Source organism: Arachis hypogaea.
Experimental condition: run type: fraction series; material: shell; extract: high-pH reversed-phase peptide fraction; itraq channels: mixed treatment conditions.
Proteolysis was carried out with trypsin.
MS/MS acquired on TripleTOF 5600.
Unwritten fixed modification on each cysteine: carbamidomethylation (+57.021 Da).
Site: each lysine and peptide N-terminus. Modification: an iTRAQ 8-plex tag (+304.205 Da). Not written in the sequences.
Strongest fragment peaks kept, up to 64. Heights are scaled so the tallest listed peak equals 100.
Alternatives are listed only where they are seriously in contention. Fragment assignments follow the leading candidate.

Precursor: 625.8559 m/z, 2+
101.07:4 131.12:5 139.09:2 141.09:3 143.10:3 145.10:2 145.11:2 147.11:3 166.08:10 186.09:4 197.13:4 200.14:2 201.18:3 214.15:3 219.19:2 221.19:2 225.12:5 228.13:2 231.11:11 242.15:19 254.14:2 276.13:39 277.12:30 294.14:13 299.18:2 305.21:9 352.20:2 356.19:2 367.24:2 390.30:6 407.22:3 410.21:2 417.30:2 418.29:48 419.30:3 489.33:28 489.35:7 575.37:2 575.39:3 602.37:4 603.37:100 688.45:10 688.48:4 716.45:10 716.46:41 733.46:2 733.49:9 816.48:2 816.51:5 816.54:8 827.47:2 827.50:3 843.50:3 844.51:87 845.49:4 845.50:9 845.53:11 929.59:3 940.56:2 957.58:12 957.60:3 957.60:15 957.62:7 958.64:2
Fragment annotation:
  166.08 y1
  294.14 y2
  407.22 y3
  418.29 b1
  489.33 b2
  603.37 b3
  716.46 b4
  844.51 b5
  957.60 b6
  276.13 y2-H2O
  277.12 y2-NH3
  827.47 b5-NH3
  940.56 b6-NH3
  390.30 a1
  575.37 a3
  688.45 a4
  816.51 a5
  929.59 a6
  186.09 AN internal
  200.14 NL-CO internal
  214.15 LQ-CO internal
  228.13 NL internal
  242.15 LQ internal
  356.19 NLQ internal
  101.07 imm. Q
  305.21 intact tag
  419.30 b1 iso1
  845.50 b5 iso1
First choice: LANLQIQF
Assignment confidence: 0.99
Molecular formula: C51[13C]7H95N14[15N]O15
Monoisotopic mass: 1249.7337 Da
Precursor mass error: -29.1 ppm
Share of listed intensity explained: 77%
Bonds covered: 7 of 7
Protein match: Legume lectin domain-containing protein (Ahy_A09g041451, A0A445BCT0)
Residues: 87-94
Measured neutral mass: 1249.697 Da
Cleavage: one end was not made by the enzyme